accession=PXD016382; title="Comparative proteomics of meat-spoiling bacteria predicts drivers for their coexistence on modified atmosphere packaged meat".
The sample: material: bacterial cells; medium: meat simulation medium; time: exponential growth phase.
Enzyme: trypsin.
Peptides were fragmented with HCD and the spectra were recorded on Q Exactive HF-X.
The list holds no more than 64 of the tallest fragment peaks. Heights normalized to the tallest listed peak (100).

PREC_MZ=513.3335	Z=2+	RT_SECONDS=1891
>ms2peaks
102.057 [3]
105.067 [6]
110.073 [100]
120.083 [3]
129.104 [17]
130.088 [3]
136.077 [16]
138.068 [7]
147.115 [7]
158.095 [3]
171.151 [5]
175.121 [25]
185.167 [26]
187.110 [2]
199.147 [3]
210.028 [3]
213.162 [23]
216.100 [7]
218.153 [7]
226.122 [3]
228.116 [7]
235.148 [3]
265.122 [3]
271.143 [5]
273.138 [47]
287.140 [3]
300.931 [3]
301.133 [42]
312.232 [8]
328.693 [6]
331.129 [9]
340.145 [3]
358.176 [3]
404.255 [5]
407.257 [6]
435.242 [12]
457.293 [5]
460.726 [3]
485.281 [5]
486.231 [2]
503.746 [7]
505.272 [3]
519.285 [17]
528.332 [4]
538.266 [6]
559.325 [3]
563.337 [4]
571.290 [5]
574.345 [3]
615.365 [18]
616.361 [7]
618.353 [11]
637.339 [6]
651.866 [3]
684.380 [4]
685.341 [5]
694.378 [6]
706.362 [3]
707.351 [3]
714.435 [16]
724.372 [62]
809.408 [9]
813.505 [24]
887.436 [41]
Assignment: VIVVSAPGKR
Confidence: 99%
Other candidates: n/a
Calculated mass: 1024.6393 Da
Precursor error: +12.8 ppm
Matched intensity: 23%
Neutral mass: 1024.652 Da
Order not shown by the fragments: V1-I2, P7-K9
Fragment ions: a_2 at 185.167, y_1 at 175.121, y_8 at 813.505, b_2 at 213.162, y_6 at 615.365, y_7 at 714.435, b_3 at 312.232, y_8++ at 407.257, y_4 at 457.293, y_5 at 528.332, y_1-NH3 at 158.095, APG internal at 226.122
Probably mixed in: HYSVYAER/2 at m/z 512.75, with b_2 at 301.133, y_4 at 538.266, y_5 at 637.339, y_6 at 724.372, y_7 at 887.436